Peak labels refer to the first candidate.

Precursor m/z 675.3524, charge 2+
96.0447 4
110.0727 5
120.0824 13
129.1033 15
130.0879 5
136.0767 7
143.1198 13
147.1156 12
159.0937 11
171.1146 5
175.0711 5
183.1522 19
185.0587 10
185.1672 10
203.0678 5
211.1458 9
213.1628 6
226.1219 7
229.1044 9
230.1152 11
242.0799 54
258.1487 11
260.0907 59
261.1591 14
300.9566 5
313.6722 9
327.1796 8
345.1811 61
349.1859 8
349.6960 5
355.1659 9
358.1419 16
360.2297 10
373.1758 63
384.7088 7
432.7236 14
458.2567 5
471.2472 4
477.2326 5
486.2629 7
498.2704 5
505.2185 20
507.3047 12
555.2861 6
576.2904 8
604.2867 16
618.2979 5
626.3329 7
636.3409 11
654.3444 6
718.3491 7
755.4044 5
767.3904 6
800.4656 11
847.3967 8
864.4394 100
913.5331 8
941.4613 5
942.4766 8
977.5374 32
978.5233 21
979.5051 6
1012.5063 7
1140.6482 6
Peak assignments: y1 +K 147.12, y2 +N 261.16, y3 +V 360.23, y4 +F 507.30, y5 +E 636.34, y6 +M 767.39, y7 +P 864.44, y7(2+) 432.72, y8 +I 977.54, b2 +DS 203.07, b3 +G 260.09, b4 +I 373.18, b5 +I 486.26, y1-H2O 129.10, y1-NH3 130.09, b2-H2O 185.06, b3-H2O 242.08, b4-H2O 355.17, a2 175.07, a4 345.18, GI-CO internal 143.12, GI internal 171.11, IP-CO internal 183.15, IP internal 211.15, PM internal 229.10, SGI internal 258.15, PMEF internal 505.22, PMEFV internal 604.29, immonium F 120.08
Assignment: DSGIIPMEFVNK
Chance of being right: 99%
Lower-ranked matches: nothing close
Modified residues: none; Formula: C60H96N14O19S; Monoisotopic mass: 1348.6697 Da; Mass error: +15.2 ppm; Intensity explained: 70%; Bond coverage: 10 of 11; Protein: ATP-citrate synthase (ACLY, P53396); Protein's organism: Homo sapiens; Peptide ends: one end was not made by the enzyme; Stretches of unproven order: D1-S2

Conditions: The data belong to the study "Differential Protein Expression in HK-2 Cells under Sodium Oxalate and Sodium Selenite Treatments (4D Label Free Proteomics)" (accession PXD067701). The biological source of the sample is Homo sapiens. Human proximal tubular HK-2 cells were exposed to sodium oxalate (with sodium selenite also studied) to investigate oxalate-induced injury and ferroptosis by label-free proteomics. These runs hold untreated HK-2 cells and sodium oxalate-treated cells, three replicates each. Sample conditions: strain: HK-2; material: cells. Proteins were cut into peptides with trypsin. Instrument and fragmentation method: Q Exactive, HCD.